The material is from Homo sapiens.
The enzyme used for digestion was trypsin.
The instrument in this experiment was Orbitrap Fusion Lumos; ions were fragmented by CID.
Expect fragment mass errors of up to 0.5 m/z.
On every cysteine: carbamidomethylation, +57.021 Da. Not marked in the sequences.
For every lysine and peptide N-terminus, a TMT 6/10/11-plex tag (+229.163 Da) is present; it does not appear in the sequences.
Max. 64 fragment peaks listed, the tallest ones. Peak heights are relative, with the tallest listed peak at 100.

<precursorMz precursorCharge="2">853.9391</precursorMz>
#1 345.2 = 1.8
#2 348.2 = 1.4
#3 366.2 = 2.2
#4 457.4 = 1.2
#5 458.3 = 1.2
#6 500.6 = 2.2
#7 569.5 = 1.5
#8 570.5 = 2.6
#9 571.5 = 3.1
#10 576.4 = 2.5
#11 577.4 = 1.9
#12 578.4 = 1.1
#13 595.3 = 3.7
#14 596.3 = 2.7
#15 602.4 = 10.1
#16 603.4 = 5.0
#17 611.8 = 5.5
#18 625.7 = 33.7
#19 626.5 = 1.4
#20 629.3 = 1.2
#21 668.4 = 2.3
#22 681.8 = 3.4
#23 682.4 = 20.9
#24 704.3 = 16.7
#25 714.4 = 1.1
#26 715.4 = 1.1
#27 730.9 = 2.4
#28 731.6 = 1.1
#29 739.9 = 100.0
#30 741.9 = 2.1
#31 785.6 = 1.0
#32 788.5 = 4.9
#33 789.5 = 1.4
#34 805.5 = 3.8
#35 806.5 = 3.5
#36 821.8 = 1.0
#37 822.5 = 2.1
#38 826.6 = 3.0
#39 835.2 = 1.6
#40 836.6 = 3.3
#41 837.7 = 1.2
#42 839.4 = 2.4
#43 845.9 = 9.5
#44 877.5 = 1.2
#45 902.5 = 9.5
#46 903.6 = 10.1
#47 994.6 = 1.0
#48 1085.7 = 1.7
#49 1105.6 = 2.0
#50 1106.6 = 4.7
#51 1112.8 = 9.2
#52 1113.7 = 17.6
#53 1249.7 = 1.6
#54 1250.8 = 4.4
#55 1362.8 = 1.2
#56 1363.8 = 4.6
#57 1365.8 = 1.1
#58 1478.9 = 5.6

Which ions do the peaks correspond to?
- y3, 345.2
- y5, 595.3
- y7, 805.5
- y9, 1105.6
- b4, 602.4
- b6, 902.5
- b8, 1112.8
- b9, 1249.7
- b9++, 625.7
- b10, 1362.8
- precursor-NH3++, 845.9
- b4 isotope, 603.4

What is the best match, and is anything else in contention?
LSGDWNPLHIDPN (almost certain, 98%)

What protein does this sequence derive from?
Peroxisomal multifunctional enzyme type 2 (HSD17B4, P51659), residues 507 to 519.

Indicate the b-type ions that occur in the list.
b4, b6, b8, b9 and b10.